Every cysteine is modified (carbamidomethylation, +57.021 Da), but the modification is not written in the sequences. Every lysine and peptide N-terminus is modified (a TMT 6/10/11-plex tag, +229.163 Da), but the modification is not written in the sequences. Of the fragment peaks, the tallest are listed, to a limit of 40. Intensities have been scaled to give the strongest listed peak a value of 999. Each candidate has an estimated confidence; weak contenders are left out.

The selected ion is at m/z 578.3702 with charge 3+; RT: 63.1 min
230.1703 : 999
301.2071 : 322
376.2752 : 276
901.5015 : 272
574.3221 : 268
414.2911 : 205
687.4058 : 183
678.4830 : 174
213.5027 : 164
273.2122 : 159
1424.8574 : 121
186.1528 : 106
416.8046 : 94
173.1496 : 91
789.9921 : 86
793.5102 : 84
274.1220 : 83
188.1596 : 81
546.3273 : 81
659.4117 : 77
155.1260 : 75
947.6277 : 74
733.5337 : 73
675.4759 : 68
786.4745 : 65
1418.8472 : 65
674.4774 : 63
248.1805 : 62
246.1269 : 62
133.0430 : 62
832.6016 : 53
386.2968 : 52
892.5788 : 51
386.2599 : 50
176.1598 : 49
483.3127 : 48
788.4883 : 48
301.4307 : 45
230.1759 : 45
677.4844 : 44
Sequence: ALCLVDVKK
Estimated confidence: 99%
Other candidates: none found
PTMs: only the fixed ones
Chemical formula: C70[13C]12H144N15[15N]3O19S
Calculated monoisotopic mass: 1732.0889 Da
Precursor mass error: -0.1 ppm
Bond coverage: 8 of 8
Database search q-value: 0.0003
Organism: Mus musculus
Measured neutral mass: 1732.089 Da
Matched peaks:
230.1703 : 999 <cleaved tag>
301.2071 : 322 <b1>
376.2752 : 276 <y1>
901.5015 : 272 <b6>
574.3221 : 268 <b3>
414.2911 : 205 <b2>
687.4058 : 183 <b4>
678.4830 : 174 <?>
213.5027 : 164 <?>
273.2122 : 159 <a1>
1424.8574 : 121 <?>
186.1528 : 106 <?>
416.8046 : 94 <y3++>
173.1496 : 91 <?>
789.9921 : 86 <?>
793.5102 : 84 <?>
274.1220 : 83 <int(LC)>
188.1596 : 81 <?>
546.3273 : 81 <a3>
659.4117 : 77 <a4>
155.1260 : 75 <?>
947.6277 : 74 <y4>
733.5337 : 73 <y2>
675.4759 : 68 <?>
786.4745 : 65 <b5>
1418.8472 : 65 <?>
674.4774 : 63 <?>
248.1805 : 62 <?>
246.1269 : 62 <int(LC-CO)>
133.0430 : 62 <C(cam) immonium>
832.6016 : 53 <y3>
386.2968 : 52 <a2>
892.5788 : 51 <?>
386.2599 : 50 <?>
176.1598 : 49 <?>
483.3127 : 48 <?>
788.4883 : 48 <?>
301.4307 : 45 <?>
230.1759 : 45 <?>
677.4844 : 44 <?>

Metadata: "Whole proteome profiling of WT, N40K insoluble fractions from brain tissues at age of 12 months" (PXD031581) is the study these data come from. The sample derives from Mus musculus. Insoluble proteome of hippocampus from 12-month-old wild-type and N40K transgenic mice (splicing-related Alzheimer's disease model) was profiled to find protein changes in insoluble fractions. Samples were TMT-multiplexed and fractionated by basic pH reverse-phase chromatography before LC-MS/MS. Digestion was done with trypsin. These are HCD spectra acquired on Q Exactive HF.